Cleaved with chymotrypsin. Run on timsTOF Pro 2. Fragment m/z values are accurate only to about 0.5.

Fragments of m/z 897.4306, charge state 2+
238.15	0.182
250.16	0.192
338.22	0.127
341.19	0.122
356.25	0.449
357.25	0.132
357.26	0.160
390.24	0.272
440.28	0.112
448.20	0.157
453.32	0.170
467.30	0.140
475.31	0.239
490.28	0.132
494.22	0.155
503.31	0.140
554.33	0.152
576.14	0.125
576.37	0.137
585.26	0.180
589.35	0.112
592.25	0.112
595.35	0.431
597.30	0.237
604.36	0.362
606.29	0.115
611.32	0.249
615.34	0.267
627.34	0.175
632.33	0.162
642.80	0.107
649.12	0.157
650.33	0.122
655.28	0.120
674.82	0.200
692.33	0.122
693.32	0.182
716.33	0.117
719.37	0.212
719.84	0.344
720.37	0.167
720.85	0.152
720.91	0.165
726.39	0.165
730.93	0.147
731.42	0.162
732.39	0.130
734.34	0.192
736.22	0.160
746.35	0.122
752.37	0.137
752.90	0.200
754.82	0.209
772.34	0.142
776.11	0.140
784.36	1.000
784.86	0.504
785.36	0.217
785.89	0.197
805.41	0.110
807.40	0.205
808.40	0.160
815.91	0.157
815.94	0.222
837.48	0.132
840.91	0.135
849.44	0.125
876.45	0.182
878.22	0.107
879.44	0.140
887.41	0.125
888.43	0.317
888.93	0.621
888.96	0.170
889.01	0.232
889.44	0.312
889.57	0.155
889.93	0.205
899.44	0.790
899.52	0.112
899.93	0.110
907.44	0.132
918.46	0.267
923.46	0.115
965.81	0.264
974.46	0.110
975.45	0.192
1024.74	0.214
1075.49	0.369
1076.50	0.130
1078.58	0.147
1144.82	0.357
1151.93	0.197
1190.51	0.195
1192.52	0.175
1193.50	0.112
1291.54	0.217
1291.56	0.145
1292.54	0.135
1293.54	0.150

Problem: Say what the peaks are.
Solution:
595.35  y4
887.41  y6
974.46  y7
1075.49  y8
1190.51  y9
1291.54  y10
719.84  y11++
784.36  y12++
840.91  y13++
356.25  b3
503.31  b4
604.36  b5
719.37  b6
907.44  b8
475.31  a4
576.37  a5
338.22  y2 or b3-H2O
888.43  parent-H2O++
357.25  b3 isotope
1076.50  y8 isotope

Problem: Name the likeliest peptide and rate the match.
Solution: LLEFTDTSYEEKRY [0.99]

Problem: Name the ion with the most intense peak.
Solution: m/z 784.36 corresponds to y12++, i.e. the last 12 residues (EFTDTSYEEKRY), charge 2+.

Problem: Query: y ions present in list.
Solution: y4, y6, y7, y8, y9, y10, y11, y12 and y13.

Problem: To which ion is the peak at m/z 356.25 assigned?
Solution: That's b3 at m/z 356.25, in other words the first 3 residues (LLE), charge 1+.

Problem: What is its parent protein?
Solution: Glutathione S-transferase Mu 3 (GSTM3, P21266), residues 24 to 37.